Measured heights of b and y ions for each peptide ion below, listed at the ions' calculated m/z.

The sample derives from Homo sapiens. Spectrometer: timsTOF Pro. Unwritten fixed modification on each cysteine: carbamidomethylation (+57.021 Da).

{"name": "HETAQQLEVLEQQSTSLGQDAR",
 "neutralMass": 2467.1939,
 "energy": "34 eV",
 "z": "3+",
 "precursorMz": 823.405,
 "mz": [246.156, 361.183, 439.194, 469.222, 489.242, 518.757, 546.263, 567.252, 575.299, 659.347, 695.311, 716.855, 746.379, 767.878, 808.395, 811.394, 830.910, 847.427, 934.459, 937.437, 951.482, 1036.506, 1062.517, 1112.030, 1149.590, 1190.576, 1278.632, 1319.619, 1406.691, 1432.703],
 "intensity": [16, 59, 78, 55, 39, 56, 69, 68, 75, 63, 47, 99, 42, 66, 58, 65, 47, 71, 73, 100, 25, 85, 14, 44, 37, 14, 6, 74, 34, 12],
 "ann": ["y2", "y3", "b4", "b8^2", "y4", "b9^2", "y5", "b5", "b10^2", "y6", "b6", "y13^2", "y7", "b13^2", "b7", "b14^2", "y15^2", "y8", "y9", "b8", "y17^2", "b9", "y10", "b20^2", "b10", "y11", "b11", "y12", "b12", "y13"]}

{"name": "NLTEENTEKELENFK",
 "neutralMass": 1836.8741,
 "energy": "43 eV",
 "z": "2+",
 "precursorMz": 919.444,
 "mz": [408.224, 587.267, 650.351, 701.310, 1251.622, 1380.664, 1610.754],
 "intensity": [55, 56, 42, 28, 100, 76, 29],
 "ann": ["y3", "b5", "y5", "b6", "y10", "y11", "y13"]}

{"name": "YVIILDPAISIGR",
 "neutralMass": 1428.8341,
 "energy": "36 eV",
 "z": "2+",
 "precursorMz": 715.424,
 "mz": [263.139, 489.307, 713.430, 828.457, 941.541, 1054.625, 1167.710],
 "intensity": [61, 50, 100, 46, 31, 48, 80],
 "ann": ["b2", "b4", "y7", "y8", "y9", "y10", "y11"]}

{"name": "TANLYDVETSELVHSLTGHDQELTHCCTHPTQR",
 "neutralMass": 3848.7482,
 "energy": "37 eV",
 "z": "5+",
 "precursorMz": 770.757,
 "mz": [287.135, 400.219, 501.278, 530.227, 563.282, 598.756, 638.337, 739.385, 1059.446, 1196.505, 1208.037, 1223.543],
 "intensity": [64, 37, 84, 100, 44, 50, 33, 58, 30, 47, 62, 42],
 "ann": ["b3", "b4", "y4", "y8^2", "b5", "y9^2", "y5", "y6", "y8", "y9", "y20^2", "b11"]}

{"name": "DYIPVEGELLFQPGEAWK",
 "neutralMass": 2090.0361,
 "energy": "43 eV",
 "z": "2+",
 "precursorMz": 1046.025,
 "mz": [279.098, 588.303, 590.293, 687.346, 717.345, 815.405, 903.409, 962.473, 1075.557, 1129.578, 1317.684, 1602.816, 1699.869],
 "intensity": [31, 30, 53, 60, 77, 76, 90, 67, 45, 100, 48, 39, 16],
 "ann": ["b2", "b5", "y5", "y6", "b6", "y7", "b8", "y8", "y9", "b10", "y11", "y14", "y15"]}

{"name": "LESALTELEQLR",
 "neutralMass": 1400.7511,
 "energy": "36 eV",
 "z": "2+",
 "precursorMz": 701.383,
 "mz": [330.166, 401.203, 416.262, 514.287, 545.304, 615.335, 658.388, 744.377, 787.431, 888.479, 1001.563, 1159.632],
 "intensity": [100, 77, 13, 43, 66, 44, 22, 34, 57, 37, 54, 24],
 "ann": ["b3", "b4", "y3", "b5", "y4", "b6", "y5", "b7", "y6", "y7", "y8", "y10"]}